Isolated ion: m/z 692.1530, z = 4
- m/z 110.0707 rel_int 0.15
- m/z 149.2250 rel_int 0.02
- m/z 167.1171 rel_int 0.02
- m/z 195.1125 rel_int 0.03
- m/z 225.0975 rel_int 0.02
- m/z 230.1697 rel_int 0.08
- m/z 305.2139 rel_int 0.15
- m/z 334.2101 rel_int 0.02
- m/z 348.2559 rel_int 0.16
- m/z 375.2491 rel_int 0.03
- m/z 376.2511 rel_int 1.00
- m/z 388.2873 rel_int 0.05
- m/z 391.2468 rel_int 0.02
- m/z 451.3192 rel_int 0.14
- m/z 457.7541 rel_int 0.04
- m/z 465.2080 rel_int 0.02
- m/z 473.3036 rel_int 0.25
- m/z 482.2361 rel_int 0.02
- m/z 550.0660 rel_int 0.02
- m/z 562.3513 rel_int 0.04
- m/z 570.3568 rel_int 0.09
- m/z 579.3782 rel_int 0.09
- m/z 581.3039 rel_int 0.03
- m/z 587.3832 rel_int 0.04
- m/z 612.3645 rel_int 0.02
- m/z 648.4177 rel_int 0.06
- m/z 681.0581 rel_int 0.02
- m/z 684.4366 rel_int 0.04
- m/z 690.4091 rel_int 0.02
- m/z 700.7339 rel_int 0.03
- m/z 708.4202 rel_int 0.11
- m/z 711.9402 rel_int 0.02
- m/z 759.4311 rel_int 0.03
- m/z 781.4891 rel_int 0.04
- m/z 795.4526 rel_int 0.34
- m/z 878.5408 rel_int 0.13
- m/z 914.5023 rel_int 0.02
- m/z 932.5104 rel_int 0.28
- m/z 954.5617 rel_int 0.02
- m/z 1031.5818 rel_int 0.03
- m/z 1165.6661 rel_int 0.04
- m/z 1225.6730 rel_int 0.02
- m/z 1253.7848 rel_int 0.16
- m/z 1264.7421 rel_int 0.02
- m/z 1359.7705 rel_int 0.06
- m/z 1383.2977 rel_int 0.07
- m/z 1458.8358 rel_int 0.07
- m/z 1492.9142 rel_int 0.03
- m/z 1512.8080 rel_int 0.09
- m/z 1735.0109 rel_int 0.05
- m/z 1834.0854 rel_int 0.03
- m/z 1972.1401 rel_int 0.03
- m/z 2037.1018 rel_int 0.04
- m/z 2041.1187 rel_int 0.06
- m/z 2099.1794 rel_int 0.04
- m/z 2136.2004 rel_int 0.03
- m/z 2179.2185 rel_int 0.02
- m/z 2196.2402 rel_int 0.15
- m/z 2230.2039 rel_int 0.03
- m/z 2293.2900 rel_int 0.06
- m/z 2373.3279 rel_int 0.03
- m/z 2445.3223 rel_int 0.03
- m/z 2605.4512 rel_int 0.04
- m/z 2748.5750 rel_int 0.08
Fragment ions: 451.3192 is y_1, 579.3782 is y_2, 708.4202 is y_3, 795.4526 is y_4, 932.5104 is y_5, 1031.5818 is y_6, 1512.8080 is y_11, 2099.1794 is y_14, 2196.2402 is y_15, 2293.2900 is y_16, 376.2511 is b_1, 473.3036 is b_2, 570.3568 is b_3, 1253.7848 is b_7, 1492.9142 is b_10, 1735.0109 is b_12, 1834.0854 is b_13, 562.3513 is y_2-NH3, 690.4091 is y_3-H2O, 914.5023 is y_5-H2O, 457.7541 is y_5-H2O^2+, 2179.2185 is y_15-NH3, 2373.3279 is y_17-NH3, 348.2559 is a_1, 1383.2977 is parent^2+, 167.1171 is PP-CO internal, 195.1125 is PP internal, 225.0975 is HS internal, 482.2361 is PAAQN internal, 581.3039 is PAAQNV internal, 587.3832 is PGK(+304.21) internal, 684.4366 is PPGK(+304.21) internal, 781.4891 is PPPGK(+304.21) internal, 878.5408 is PPPPGK(+304.21) internal, 110.0707 is Imm-H, 305.2139 is tag ion
Peptide call: (+304.21)-APPPPGK(+304.21)PAAQNVHSEQK(+304.21) - 99%
Error: +0.8 ppm | Backbone bonds with an ion: 12 of 17 | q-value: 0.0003 | From protein: Protein cordon-bleu (Cobl, Q5NBX1) | Residues: 21-38 | Taxon: Mus musculus | Order taken from the database: P5-K7, P8-A10, Q11-N12

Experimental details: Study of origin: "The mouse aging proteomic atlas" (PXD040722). Organism(s): Mus musculus. Digested with trypsin. Measurements were performed with Orbitrap Fusion Lumos as the instrument.